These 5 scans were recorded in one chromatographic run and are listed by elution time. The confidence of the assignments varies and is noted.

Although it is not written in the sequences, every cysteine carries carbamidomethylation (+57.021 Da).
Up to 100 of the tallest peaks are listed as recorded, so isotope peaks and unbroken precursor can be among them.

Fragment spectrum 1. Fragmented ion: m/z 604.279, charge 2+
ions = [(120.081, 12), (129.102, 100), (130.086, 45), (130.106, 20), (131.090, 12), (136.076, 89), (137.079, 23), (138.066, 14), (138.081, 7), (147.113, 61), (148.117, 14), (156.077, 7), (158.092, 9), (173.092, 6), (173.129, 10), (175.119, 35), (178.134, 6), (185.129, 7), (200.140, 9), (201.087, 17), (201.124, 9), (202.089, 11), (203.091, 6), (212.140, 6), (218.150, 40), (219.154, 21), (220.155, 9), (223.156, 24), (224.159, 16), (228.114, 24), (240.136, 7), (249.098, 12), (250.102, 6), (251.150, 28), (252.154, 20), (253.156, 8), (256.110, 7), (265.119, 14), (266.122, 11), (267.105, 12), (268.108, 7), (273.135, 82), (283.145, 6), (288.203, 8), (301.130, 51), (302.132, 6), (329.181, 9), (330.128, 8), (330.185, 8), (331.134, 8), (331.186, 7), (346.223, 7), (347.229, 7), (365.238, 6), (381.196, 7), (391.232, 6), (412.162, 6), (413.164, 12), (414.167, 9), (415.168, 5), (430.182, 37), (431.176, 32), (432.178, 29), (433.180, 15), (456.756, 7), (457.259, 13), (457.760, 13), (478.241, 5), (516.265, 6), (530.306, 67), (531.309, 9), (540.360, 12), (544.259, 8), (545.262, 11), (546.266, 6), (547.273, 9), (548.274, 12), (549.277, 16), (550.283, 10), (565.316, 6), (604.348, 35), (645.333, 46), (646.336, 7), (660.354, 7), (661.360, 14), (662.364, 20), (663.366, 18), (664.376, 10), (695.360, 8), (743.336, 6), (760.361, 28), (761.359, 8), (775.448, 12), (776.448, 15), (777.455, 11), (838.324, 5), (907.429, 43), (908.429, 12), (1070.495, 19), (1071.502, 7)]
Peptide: none found

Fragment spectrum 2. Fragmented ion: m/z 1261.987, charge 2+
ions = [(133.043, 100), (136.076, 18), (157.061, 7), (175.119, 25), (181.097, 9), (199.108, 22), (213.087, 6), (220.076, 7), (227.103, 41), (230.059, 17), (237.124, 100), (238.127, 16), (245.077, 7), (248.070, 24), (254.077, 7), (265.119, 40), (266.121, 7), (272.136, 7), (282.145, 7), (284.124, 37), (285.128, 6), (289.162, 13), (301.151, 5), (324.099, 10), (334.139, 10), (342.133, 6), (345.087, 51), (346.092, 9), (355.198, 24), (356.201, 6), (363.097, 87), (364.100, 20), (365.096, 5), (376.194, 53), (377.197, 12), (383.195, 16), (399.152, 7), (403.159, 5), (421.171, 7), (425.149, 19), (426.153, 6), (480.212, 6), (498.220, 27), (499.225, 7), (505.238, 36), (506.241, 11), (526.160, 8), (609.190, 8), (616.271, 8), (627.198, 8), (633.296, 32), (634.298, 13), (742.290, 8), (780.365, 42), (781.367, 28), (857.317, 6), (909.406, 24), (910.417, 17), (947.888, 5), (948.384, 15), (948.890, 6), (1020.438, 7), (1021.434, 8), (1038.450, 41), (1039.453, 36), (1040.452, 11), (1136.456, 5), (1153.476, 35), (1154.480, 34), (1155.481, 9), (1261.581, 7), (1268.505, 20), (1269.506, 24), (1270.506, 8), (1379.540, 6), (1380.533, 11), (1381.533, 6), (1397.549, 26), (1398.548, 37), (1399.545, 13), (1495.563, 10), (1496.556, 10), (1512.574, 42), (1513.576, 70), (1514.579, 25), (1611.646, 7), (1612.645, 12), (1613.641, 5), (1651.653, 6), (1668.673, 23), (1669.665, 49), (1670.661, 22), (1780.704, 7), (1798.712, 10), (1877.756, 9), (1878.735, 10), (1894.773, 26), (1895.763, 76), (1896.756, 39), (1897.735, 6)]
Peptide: unassigned

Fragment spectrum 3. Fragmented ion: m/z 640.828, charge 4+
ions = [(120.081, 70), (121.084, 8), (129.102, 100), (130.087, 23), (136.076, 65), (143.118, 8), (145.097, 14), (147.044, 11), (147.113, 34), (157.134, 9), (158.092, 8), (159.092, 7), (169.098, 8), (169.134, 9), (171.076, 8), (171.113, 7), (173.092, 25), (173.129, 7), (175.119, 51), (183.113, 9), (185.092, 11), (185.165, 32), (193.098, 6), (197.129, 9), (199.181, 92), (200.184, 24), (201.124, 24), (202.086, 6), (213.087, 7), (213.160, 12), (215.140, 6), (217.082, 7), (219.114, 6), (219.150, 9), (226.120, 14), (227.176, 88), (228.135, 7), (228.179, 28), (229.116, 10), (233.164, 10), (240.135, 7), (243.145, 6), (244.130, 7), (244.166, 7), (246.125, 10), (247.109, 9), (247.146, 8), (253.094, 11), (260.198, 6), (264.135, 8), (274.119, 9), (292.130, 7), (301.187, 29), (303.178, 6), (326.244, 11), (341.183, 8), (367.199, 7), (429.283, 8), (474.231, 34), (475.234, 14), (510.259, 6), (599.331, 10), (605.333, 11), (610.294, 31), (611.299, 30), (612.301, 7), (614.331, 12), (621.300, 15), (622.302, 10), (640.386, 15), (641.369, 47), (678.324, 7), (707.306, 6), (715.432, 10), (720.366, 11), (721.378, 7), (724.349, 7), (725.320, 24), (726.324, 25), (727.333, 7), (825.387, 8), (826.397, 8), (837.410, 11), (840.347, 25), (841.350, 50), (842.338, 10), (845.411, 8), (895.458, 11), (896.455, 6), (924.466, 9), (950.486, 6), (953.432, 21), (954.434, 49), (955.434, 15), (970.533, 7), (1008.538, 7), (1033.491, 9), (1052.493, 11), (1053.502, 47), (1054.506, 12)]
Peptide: no peptide assigned

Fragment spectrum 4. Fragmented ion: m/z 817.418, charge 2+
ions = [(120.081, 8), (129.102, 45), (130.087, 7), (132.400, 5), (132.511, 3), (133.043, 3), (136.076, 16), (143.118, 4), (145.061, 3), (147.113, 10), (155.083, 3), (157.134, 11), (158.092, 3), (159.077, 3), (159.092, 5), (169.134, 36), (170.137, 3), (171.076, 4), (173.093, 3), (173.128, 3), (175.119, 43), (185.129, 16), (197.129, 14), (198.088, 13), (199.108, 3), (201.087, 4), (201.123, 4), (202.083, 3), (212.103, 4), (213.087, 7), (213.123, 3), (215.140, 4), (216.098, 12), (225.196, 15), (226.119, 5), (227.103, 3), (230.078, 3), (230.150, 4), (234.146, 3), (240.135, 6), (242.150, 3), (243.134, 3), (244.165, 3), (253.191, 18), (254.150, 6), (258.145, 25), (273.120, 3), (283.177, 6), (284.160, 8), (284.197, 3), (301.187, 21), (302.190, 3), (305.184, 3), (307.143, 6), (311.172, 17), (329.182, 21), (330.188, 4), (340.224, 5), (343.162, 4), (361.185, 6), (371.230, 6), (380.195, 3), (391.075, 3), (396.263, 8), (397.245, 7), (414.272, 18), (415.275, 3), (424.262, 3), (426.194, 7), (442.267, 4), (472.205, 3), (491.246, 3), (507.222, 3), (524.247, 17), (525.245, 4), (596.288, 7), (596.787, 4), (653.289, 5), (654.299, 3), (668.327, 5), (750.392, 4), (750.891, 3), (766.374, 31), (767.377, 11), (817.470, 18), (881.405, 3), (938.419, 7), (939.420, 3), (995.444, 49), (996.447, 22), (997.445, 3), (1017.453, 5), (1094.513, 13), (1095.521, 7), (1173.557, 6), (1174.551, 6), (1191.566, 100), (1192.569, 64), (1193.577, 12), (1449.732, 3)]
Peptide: no reliable match

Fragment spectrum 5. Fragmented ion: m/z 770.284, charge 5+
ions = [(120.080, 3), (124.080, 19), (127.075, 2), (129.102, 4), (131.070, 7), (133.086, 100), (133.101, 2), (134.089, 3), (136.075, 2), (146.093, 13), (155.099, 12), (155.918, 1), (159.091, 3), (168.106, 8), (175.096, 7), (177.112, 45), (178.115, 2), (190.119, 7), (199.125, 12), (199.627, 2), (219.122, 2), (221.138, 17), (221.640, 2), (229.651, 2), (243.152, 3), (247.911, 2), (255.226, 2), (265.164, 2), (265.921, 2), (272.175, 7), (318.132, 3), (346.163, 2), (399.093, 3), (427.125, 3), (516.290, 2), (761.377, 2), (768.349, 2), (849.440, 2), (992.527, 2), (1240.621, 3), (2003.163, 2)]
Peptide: unassigned

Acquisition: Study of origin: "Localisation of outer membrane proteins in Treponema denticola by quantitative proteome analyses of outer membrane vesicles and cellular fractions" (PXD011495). Sample from Treponema denticola ATCC 35405. The digestion used trypsin. Which instrument and fragmentation? Q Exactive and HCD.